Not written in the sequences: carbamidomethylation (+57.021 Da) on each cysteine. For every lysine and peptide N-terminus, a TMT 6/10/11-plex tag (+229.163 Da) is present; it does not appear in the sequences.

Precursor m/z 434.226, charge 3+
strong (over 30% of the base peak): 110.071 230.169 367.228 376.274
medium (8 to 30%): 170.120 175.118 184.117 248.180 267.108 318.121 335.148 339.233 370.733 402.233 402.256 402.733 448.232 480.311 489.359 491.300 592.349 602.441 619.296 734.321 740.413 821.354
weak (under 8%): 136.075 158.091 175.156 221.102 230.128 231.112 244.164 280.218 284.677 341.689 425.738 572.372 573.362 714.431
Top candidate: HLSDGNICR
Match confidence: confident
Molecular formula: C50[13C]4H90N17[15N]O17S; Calculated mass: 1299.6557 Da; Bonds covered: 7 of 8; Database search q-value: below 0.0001; Organism: Felis catus; Precursor neutral mass: 1299.656 Da; Stretches of unproven order: G5-N6
Peak identities:
| m/z | ion |
|---|---|
| 175.118 | y1 |
| 335.148 | y2 |
| 448.232 | y3 |
| 619.296 | y5 |
| 734.321 | y6 |
| 821.354 | y7 |
| 367.228 | b1 |
| 184.117 | b1++ |
| 480.311 | b2 |
| 341.689 | b4++ |
| 158.091 | y1-NH3 |
| 318.121 | y2-NH3 |
| 339.233 | a1 |
| 110.071 | imm H |
| 230.169 | cleaved tag |

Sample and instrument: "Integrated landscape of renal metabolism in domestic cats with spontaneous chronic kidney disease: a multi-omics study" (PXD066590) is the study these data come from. The sample is from Felis catus. Recorded for this sample: material: kidney cortex. Proteolysis was carried out with trypsin. What were the spectra measured on? Orbitrap Fusion Lumos.